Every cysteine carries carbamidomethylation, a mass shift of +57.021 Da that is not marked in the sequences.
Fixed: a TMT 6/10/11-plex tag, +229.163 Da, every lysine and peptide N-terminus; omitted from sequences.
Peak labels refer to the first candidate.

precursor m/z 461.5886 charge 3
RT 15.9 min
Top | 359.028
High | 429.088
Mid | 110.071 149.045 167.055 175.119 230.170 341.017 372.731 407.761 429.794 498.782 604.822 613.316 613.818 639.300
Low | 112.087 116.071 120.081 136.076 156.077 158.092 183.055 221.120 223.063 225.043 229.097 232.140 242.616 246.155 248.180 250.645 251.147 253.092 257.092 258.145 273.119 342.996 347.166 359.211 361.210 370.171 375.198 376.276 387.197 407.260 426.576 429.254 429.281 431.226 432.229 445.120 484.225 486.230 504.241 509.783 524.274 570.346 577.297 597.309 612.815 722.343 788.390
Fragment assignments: 175.12 (y(1)), 387.20 (y(3)), 372.73 (y(4)^2+), 361.21 (b(1)), 524.27 (b(2)), 639.30 (b(3)), 498.78 (b(4)^2+), 604.82 (b(6)^2+), 158.09 (y(1)-17), 273.12 (y(2)-17), 370.17 (y(3)-17), 570.35 (int. DKP), 112.09 (Imm-R-17), 136.08 (Imm-Y), 230.17 (whole tag)
Candidate sequences:
  MYDKPDR | very likely
Elemental formula: C55[13C]8H101N13[15N]2O17S
Calculated monoisotopic mass: 1381.7430 Da
Mass error: +0.7 ppm
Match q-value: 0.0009
Measured neutral mass: 1381.744 Da

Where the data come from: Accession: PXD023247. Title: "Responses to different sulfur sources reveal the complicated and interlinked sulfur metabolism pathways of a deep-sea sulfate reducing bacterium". The sample was prepared from Oceanidesulfovibrio marinus. Experimental condition: run type: fraction series; strain: CS1; material: cells. Digestion enzyme: trypsin. Data were collected with HCD fragmentation on Q Exactive Plus.